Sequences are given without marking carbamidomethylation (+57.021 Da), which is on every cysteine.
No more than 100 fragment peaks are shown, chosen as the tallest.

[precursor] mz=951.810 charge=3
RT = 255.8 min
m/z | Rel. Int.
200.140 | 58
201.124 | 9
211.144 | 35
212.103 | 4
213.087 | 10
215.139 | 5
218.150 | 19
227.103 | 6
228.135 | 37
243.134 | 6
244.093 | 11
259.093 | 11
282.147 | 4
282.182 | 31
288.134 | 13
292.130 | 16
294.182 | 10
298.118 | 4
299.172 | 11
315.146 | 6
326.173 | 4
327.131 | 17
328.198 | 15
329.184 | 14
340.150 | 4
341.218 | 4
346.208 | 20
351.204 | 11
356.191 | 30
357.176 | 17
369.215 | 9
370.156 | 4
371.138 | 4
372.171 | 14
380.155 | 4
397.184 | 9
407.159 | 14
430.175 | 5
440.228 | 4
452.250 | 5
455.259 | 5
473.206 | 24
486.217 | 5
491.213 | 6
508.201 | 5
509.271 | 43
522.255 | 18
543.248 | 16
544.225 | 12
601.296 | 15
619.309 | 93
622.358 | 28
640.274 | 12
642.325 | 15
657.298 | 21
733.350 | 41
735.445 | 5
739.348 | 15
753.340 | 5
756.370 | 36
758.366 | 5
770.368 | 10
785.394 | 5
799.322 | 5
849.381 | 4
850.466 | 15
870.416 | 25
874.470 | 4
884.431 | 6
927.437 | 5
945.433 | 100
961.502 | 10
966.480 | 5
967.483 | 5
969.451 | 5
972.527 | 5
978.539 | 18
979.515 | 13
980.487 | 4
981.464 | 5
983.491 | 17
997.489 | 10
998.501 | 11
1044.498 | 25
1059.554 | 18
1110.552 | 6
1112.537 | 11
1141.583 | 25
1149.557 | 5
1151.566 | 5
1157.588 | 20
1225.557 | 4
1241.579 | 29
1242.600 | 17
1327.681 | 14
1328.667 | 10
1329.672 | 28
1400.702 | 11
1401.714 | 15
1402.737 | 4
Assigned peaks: 200.14 a(2), 228.14 b(2), 299.17 internal-ANL, 327.13 internal-PDN, 328.20 a(3), 341.22 internal-IQV, 356.19 b(3), 455.26 b(4), 473.21 internal-PPYD, 522.26 y(4), 601.30 y(5)-18, 619.31 y(5), 733.35 y(6), 753.34 b(7)-17, 770.37 b(7), 927.44 y(8)-18, 945.43 y(8), 997.49 b(9), 1044.50 y(9), 1157.59 y(10), 1327.68 y(12)
Candidates, best first:
1) NIQVDEANLLTWQ[Deamidated]GLIVPDNPPYDK (confidence 0.75)
2) NIQVDEANLLTWQGLIVPDNPPYDK as its M+1 isotope (confidence 0.15)
3) NIQVDEAN[Deamidated]LLTWQGLIVPDNPPYDK (confidence 0.05)
Protein: Ubiquitin-conjugating enzyme E2 L3 (UBE2L3, P68036); Residues: 24-48; Species: Homo sapiens; Measured neutral mass: 2852.408 Da

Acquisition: This sample is of Homo sapiens origin. The digest was prepared with trypsin. Fragmentation was done with HCD.